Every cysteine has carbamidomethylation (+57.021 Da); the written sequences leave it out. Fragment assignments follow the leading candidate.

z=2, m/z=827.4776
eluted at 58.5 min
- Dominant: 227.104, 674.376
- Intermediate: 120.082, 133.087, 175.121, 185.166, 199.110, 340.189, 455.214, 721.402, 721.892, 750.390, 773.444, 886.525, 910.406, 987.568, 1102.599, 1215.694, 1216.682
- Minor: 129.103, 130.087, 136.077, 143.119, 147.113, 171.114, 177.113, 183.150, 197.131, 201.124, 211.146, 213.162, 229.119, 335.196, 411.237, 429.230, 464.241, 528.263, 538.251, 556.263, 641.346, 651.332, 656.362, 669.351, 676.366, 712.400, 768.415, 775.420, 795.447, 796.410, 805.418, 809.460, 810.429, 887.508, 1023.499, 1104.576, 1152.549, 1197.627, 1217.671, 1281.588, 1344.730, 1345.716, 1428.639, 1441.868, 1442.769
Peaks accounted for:
147.113: y1 +K
335.196: y3 +ST
464.241: y4 +E
674.376: y6 +PL
773.444: y7 +V
886.525: y8 +I
987.568: y9 +T
1102.599: y10 +D
1215.694: y11 +L
1344.730: y12 +E
721.402: y13²⁺ +P
213.162: b2 +LV
768.415: b7
129.103: y1-H2O
130.087: y1-NH3
656.362: y6-H2O
712.400: y13-H2O²⁺
750.390: b7-H2O
185.166: a2
183.150: internal PL-CO
197.131: internal VP
199.110: internal PE-CO
201.124: internal LD-CO
211.146: internal PL
227.104: internal PE
229.119: internal LD
340.189: internal PEL
455.214: internal PELD
556.263: internal PELDT
669.351: internal PELDTI
Likeliest peptide: LVPELDTIVPLESTK
Est. probability: 0.99
Formula: C75H128N16O25 | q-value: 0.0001 | Taxon: Homo sapiens | Neutral mass: 1652.941 Da | Order taken from the database: L1-V2, P10-L11, S13-T14

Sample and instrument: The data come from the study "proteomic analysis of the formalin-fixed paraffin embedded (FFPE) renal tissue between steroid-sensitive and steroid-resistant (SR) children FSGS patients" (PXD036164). Organism of origin: Homo sapiens. Sample conditions: material: kidney biopsy, formalin-fixed paraffin-embedded; clinical group: focal segmental glomerulosclerosis (children). Digestion protease: trypsin. Fragmentation: HCD; instrument: Q Exactive HF.